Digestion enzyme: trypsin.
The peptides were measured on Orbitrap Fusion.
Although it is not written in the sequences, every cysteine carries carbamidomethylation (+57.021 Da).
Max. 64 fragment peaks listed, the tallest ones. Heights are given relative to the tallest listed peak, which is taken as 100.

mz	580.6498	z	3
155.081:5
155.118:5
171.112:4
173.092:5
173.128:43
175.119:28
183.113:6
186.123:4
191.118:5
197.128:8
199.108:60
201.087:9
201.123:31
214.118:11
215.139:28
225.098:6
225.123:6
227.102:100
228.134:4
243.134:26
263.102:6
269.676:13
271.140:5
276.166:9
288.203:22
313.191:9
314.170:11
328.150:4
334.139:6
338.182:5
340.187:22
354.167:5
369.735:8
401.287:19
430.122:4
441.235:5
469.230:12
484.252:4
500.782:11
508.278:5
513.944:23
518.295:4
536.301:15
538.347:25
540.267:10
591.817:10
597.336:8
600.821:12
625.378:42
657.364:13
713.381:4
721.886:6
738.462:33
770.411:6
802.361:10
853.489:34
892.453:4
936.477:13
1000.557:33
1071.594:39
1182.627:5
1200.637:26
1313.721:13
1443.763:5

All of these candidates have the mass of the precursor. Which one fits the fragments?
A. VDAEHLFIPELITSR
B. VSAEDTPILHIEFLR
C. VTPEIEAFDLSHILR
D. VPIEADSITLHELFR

Choice C, VTPEIEAFDLSHILR.

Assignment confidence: secure
Assignments: 227.102 is int PE; 199.108 is int TP; 173.128 is a2; 625.378 is y5; 1071.594 is y9; 853.489 is y7; 1000.557 is y8; 738.462 is y6; 201.123 is b2; 175.119 is y1; 215.139 is int EI-CO; 243.134 is int EI; 1200.637 is y10; 538.347 is y4; 513.944 is y13+++; 288.203 is y2; 340.187 is int PEI; 401.287 is y3; 536.301 is y9++; 657.364 is y11++; 269.676 is y4++; 1313.721 is y11; 469.230 is int PEIE; 600.821 is y10++; 314.170 is int IEA; 500.782 is y8++; 591.817 is y10-H2O++; 540.267 is int PEIEA; 313.191 is y5++; 201.087 is int EA; 369.735 is y6++; 721.886 is y12++; 225.123 is int EI-H2O; 183.113 is b2-H2O; 263.102 is int FD; 770.411 is y13++; 334.139 is int AFD; 225.098 is int SH; 338.182 is int LSH; 1182.627 is y10-H2O; 173.092 is int EA-CO; 441.235 is int TPEI; 171.112 is int TP-CO; 328.150 is int TPE